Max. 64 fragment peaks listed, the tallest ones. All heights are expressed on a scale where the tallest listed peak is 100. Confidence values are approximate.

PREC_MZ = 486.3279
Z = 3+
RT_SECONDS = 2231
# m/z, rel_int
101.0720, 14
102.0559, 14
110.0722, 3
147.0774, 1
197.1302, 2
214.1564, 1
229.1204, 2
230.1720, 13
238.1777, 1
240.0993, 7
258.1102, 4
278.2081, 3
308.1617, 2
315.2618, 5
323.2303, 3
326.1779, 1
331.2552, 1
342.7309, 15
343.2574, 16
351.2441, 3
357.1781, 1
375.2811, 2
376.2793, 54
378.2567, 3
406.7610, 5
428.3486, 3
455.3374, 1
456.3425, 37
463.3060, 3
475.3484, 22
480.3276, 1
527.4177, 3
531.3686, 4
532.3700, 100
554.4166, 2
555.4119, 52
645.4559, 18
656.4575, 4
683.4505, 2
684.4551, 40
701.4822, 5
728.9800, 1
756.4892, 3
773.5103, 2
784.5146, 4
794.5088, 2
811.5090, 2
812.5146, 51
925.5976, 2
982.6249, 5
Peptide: [TMT6plex]-IIVEQLGVK[TMT6plex] (almost certain, 99%)
Calculated mass: 1455.9430 Da
Precursor mass error: +12.9 ppm
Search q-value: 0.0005
Residues the ladder does not order: none
Identified fragments: 376.28 y1; 475.35 y2; 238.18 y2(2+); 532.37 y3; 645.46 y4; 323.23 y4(2+); 773.51 y5; 343.26 b1; 456.34 b2; 555.41 b3; 684.46 b4; 812.51 b5; 925.60 b6; 982.62 b7; 756.49 y5-NH3; 794.51 b5-H2O; 315.26 a1; 428.35 a2; 527.42 a3; 656.46 a4; 784.51 a5; 480.33 parent-H2O(3+); 728.98 parent(2+); 229.12 int(VE); 240.10 int(EQ-H2O); 258.11 int(EQ); 357.18 int(VEQ); 101.07 imm Q; 102.06 imm E; 230.17 whole tag

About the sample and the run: TMT-labelled peptides; LC-MS/MS with Top10 HCD, isolation window 2, stepped collision energy 45, 60 min gradient. The protease used was trypsin. For these spectra the fragmentation method was HCD.